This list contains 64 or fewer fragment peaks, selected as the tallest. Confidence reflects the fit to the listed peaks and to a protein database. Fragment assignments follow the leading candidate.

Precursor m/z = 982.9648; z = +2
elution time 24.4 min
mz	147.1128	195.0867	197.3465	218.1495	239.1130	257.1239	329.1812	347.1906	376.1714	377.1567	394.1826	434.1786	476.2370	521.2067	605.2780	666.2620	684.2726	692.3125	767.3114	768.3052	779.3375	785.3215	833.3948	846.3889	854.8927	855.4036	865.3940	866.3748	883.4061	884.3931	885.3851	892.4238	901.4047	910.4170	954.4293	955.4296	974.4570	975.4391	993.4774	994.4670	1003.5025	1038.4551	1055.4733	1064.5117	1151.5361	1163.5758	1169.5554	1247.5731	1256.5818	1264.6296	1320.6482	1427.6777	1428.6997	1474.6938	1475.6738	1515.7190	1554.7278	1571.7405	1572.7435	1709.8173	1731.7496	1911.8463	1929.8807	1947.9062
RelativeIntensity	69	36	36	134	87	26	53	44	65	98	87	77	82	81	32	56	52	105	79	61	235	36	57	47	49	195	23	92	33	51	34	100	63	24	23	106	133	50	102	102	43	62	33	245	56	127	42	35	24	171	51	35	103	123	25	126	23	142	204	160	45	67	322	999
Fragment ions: [(147.1128, "y1"), (218.1495, "y2"), (347.1906, "y3"), (476.2370, "y4"), (605.2780, "y5"), (692.3125, "y6"), (779.3375, "y7"), (892.4238, "y8"), (993.4774, "y9"), (1064.5117, "y10"), (1163.5758, "y11"), (1264.6296, "y12"), (1427.6777, "y13"), (1571.7405, "y15"), (854.8927, "y16++"), (257.1239, "b2"), (394.1826, "b3"), (901.4047, "b8"), (329.1812, "y3-H2O"), (1554.7278, "y15-NH3"), (846.3889, "y16-NH3++"), (910.4170, "y17-NH3++"), (239.1130, "b2-H2O"), (376.1714, "b3-H2O"), (377.1567, "b3-NH3"), (434.1786, "b4-NH3"), (521.2067, "b5-NH3"), (684.2726, "b6-NH3"), (785.3215, "b7-NH3"), (883.4061, "b8-H2O"), (884.3931, "b8-NH3"), (954.4293, "b9-H2O"), (955.4296, "b9-NH3"), (1055.4733, "b10-H2O"), (1169.5554, "b11-NH3"), (1256.5818, "b12-NH3"), (865.3940, "b16-H2O++"), (974.4570, "precursor-NH3++"), (195.0867, "internal HG"), (1572.7435, "y15 isotope")]
Proposed peptide: QQHGSYTVATLSSEEEAK, probability 99%
Precursor error: +1.4 ppm
Intensity explained: 52%
Bond coverage: 15 of 17
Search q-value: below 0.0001
Observed mass: 1963.915 Da

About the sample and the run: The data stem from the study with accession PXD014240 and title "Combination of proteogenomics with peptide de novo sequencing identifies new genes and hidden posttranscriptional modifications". Sample from Sordaria macrospora. Sample conditions: strain: R19027 (wild type); genotype: wild type; genome: PRJNA391581; material: mycelium; time: 7 days; medium: BMM liquid medium; method: trypsin digestion, pH 8. Digestion of the proteins employed trypsin.